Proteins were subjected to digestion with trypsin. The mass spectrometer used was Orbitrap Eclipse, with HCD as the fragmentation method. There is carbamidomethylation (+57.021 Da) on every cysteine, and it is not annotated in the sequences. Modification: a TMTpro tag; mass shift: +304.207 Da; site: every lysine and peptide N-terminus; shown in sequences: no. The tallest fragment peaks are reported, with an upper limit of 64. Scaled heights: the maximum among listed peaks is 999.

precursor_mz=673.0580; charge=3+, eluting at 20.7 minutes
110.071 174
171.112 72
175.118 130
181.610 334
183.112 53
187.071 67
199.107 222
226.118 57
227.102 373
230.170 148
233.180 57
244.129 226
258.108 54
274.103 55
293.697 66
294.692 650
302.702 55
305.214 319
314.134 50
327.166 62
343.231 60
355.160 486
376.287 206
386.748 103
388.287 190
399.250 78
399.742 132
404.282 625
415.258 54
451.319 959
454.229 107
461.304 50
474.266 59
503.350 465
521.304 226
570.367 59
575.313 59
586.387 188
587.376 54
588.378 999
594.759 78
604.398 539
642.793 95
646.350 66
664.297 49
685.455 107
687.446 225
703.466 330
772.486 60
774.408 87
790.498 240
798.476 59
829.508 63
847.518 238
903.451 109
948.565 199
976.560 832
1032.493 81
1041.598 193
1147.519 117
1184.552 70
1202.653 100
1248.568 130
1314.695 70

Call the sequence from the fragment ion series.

The precursor at m/z 673.0580, charge 3+, has a neutral mass of 2016.152 Da.

y ions: C-terminus first, starting mass water plus a proton (19.018):
y1 451.319: +432.301 = K(+304.21)
y2 588.378: +137.059 = H
y3 687.446: +99.068 = V
y 1041.598: +354.152 = a gap, left open
y 1314.695: +273.097 = a gap that may be C(+57.02) + L/I, or S + W (this step gives no order)
Delta (MH+ - last y): 702.46 = a gap, left open

The b series goes from the N-terminus, and its starting value is a proton (1.007):
b1 404.282: +403.275 = V with the terminal +304.21
b2 503.350: +99.068 = V
b3 604.398: +101.048 = T
b4 703.466: +99.068 = V
b5 790.498: +87.032 = S
b6 847.518: +57.020 = G
b7 976.560: +129.042 = E
b9 1202.653: +226.093 = a gap that may be E + P (this step gives no order)

Joining the ladders at b 1202.653 and y 687.446: 128.07 = Q

What the steps support is VVTVSGE[226.093]QVHK; they leave the rest open.

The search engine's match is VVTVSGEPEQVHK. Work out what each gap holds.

Gap 226.093 -> PE (226.095)
The peptide's calculated mass is 2016.150 Da.

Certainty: 99%
Identified fragments:
y2: 588.378
y1: 451.319
b7: 976.560
y2++: 294.692
b1: 404.282
b3: 604.398
internal PEQ: 355.160
b2: 503.350
internal EP: 227.102
b4: 703.466
cleaved tag: 305.214
b5: 790.498
b6: 847.518
internal VSG: 244.129
y6++: 521.304
y3: 687.446
internal EP-CO: 199.107
a1: 376.287
a7: 948.565
y6: 1041.598
b3-H2O: 586.387
imm(H): 110.071
y4-NH3++: 399.742
b4-H2O: 685.455
internal PEQV: 454.229
b9: 1202.653
y9: 1314.695
internal GE: 187.071
b6-H2O: 829.508
b5-H2O: 772.486
y4-NH3: 798.476
y2-H2O: 570.367
internal VSG-H2O: 226.118
internal SGE: 274.103
internal EQ: 258.108